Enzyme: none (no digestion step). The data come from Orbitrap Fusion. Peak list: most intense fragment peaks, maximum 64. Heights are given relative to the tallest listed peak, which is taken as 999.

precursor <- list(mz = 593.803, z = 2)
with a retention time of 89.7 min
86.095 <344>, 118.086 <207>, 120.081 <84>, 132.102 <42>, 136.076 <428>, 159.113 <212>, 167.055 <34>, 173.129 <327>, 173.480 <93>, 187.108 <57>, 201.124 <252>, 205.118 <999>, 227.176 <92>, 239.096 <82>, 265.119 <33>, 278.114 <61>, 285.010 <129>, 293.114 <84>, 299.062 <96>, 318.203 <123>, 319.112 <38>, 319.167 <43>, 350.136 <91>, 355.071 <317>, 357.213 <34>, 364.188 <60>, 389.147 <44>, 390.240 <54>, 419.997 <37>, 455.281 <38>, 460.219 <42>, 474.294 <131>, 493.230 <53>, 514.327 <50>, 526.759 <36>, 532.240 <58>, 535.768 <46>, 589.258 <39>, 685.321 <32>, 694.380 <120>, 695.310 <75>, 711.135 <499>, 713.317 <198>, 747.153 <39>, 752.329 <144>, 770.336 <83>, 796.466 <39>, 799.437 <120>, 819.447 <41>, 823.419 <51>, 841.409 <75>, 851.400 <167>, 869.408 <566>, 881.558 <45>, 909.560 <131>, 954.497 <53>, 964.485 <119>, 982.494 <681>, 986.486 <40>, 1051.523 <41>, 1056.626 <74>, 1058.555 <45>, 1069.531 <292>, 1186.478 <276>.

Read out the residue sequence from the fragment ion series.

With m/z 593.803 and charge 2+, the precursor has a neutral mass of 1185.591 Da.

y ions, from the C-terminus, starting at water plus a proton (19.018):
y1 118.086: +99.068 = V
y2 205.118: +87.032 = S
y3 318.203: +113.085 = L/I
y? 474.294: +156.091 = tentatively R, or G + V, order unknown
y? 694.380: +220.086 = tentatively G + Y, order unknown
y? 823.419: +129.039 = E
y? 986.486: +163.067 = Y
Interval from the last y ion to the full peptide (MH+): 200.11 = tentatively L/I + S, or T + V, order unknown

Stepping through the b ions from the N-terminus, beginning from a proton (1.007):
b2 201.124: +200.117 = tentatively L/I + S, or T + V, order unknown
b3 364.188: +163.064 = Y
b4 493.230: +129.042 = E
b6 713.317: +220.087 = tentatively G + Y, order unknown
b7 770.336: +57.019 = G
b8 869.408: +99.072 = V
b9 982.494: +113.086 = L/I
b10 1069.531: +87.037 = S
Difference between MH+ less water and the last b ion: 99.06 = V

So far the sequence reads {200.117}YE{220.087}GVLSV, with masses in place of the unread parts. I and L are not distinguished.

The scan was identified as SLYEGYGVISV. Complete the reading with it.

SL accounts for the 200.117 gap (calc. 200.116).
GY accounts for the 220.087 gap (calc. 220.085).
Peptide mass: 1185.592 Da (calculated).

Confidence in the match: 99%
Assignments: 86.095 = imm L/I | 118.086 = y1 | 136.076 = imm Y | 173.129 = a2 | 187.108 = y2-18 | 201.124 = b2 | 205.118 = y2 | 265.119 = internal YE-28 | 278.114 = internal GYG | 293.114 = internal YE | 318.203 = y3 | 350.136 = internal YEG | 357.213 = internal GVIS | 364.188 = b3 | 474.294 = y5 | 493.230 = b4 | 532.240 = b5-18 | 685.321 = a6 | 694.380 = y7 | 695.310 = b6-18 | 713.317 = b6 | 752.329 = b7-18 | 770.336 = b7 | 823.419 = y8 | 841.409 = a8 | 851.400 = b8-18 | 869.408 = b8 | 954.497 = a9 | 964.485 = b9-18 | 982.494 = b9 | 986.486 = y9 | 1051.523 = b10-18 | 1069.531 = b10